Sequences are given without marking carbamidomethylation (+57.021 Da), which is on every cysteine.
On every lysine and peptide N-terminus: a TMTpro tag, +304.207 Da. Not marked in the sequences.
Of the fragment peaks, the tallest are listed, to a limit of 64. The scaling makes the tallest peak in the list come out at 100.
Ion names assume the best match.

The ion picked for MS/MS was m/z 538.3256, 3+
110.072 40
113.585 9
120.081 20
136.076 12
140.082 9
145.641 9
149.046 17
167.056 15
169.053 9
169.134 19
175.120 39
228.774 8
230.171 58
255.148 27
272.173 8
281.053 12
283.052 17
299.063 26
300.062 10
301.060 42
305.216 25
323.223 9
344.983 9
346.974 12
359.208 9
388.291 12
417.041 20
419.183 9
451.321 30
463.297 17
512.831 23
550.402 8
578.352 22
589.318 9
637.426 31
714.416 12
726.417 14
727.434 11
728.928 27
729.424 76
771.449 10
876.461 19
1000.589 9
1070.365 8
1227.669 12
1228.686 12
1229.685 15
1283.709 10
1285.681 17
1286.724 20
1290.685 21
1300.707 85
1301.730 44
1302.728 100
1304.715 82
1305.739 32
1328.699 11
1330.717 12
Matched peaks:
y1	175.12
y2-17	255.15
y2	272.17
whole tag	305.22
y3	359.21
b3(2+)	463.30
b4(2+)	512.83
b5(2+)	578.35
y5	589.32
Candidate sequences: {"KGMVMVSPR": 0.90}
Mods: only the fixed ones
Calculated mass: 1611.9450 Da
Error: +6.2 ppm
Bonds covered: 6 of 8
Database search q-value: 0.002
From protein: GTP-binding protein 1 (Gtpbp1, O08582)
Observed mass: 1611.955 Da
Stretches of unproven order: K1-M3

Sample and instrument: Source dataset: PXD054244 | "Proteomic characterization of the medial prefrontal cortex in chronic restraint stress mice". Organism of origin: Mus musculus. The sample: material: medial prefrontal cortex. The digest was prepared with trypsin. Instrument used: Orbitrap Fusion Lumos.